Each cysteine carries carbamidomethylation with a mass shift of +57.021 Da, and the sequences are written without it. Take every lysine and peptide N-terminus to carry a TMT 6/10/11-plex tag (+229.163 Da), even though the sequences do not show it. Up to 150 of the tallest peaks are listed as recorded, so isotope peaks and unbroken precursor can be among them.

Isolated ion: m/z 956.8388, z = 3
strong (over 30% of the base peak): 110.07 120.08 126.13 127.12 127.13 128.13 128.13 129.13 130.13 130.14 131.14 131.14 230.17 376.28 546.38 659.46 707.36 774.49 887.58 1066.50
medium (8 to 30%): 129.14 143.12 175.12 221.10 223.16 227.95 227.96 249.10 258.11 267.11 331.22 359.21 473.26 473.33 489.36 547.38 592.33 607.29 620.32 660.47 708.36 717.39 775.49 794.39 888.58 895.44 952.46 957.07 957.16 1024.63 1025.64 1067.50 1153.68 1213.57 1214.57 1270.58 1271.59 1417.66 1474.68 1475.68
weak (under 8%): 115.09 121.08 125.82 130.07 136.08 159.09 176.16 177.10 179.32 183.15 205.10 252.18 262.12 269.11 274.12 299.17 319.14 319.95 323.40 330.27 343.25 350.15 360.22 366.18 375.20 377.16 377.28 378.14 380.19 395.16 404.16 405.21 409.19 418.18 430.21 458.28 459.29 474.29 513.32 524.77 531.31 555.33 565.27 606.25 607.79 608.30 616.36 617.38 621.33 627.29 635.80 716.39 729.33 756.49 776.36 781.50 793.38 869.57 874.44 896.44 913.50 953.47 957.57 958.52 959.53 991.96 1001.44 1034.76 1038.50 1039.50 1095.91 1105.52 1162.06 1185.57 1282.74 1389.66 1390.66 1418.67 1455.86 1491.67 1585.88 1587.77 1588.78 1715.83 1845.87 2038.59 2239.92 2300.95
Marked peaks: 110.07 is Imm-H, 120.08 is Imm-F, 121.08 is Imm-F 13C, 126.13 is reporter, 127.12 is reporter, 127.13 is reporter, 128.13 is reporter, 128.13 is reporter, 129.13 is reporter, 129.14 is reporter, 130.13 is reporter, 130.14 is reporter, 131.14 is reporter, 131.14 is reporter, 177.10 is int. FG-28, 205.10 is int. FG, 230.17 is tag ion, 249.10 is int. EH-18, 258.11 is int. QE, 262.12 is int. NF, 267.11 is int. EH, 299.17 is int. GIQ, 319.14 is int. GNF, 331.22 is a1, 359.21 is b1, 360.22 is b1 13C, 366.18 is int. HID, 375.20 is int. GFGI, 376.28 is y1, 377.16 is int. QEH-18, 377.28 is y1 13C, 380.19 is int. EHI, 395.16 is int. QEH, 409.19 is int. FGFG, 473.26 is b2, 489.36 is y2, 546.38 is y3, 547.38 is y3 13C, 592.33 is a3, 620.32 is b3, 621.33 is b3 13C, 659.46 is y4, 660.47 is y4 13C, 707.36 is b4, 708.36 is b4 13C, 756.49 is y5-18, 774.49 is y5, 775.49 is y5 13C, 794.39 is b5, 869.57 is y6-18, 887.58 is y6, 888.58 is y6 13C, 895.44 is b6, 896.44 is b6 13C, 952.46 is b7, 953.47 is b7 13C, 1024.63 is y7, 1025.64 is y7 13C, 1038.50 is a8, 1039.50 is a8 13C, 1066.50 is b8, 1067.50 is b8 13C, 1105.52 is b18^2, 1153.68 is y8, 1162.06 is b19^2, 1185.57 is a9, 1213.57 is b9, 1214.57 is b9 13C, 1270.58 is b10, 1271.59 is b10 13C, 1389.66 is a11, 1390.66 is a11 13C, 1417.66 is b11, 1418.67 is b11 13C, 1474.68 is b12, 1587.77 is b13, 1588.78 is b13 13C, 1715.83 is b14
ID: ENFSSTGNFGFGIQEHIDLGIK
Match confidence: high, 99%
Molecular formula: C124[13C]8H200N30[15N]2O39
Error: +3.0 ppm
Explained intensity: 79%
Backbone bonds with an ion: 21 of 21
From protein: Large ribosomal subunit protein uL5 (RpL11, P46222)
Order not shown by the fragments: none

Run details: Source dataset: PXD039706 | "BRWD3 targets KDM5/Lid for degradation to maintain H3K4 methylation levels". The sample was obtained from Drosophila melanogaster. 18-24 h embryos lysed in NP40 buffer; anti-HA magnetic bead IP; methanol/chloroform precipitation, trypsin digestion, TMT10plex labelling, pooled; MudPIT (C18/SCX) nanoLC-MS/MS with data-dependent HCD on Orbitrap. The sample: material: embryos; time: 18-24 h after egg laying; extract: anti-HA immunoprecipitation; mixed conditions: BRWD3-HA IP and Oregon-R control IP, 3 replicates each. Protein digestion was performed with trypsin. Instrument: Orbitrap Fusion (fragmentation by HCD).